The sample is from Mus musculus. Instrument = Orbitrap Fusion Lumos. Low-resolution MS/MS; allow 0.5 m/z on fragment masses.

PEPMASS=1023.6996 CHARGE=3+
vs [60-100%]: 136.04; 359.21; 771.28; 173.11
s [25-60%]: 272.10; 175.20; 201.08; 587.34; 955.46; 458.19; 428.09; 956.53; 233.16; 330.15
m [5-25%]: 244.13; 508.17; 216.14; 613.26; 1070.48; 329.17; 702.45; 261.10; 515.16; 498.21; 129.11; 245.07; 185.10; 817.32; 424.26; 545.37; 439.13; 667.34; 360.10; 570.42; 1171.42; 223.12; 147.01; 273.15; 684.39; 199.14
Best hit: no peptide assigned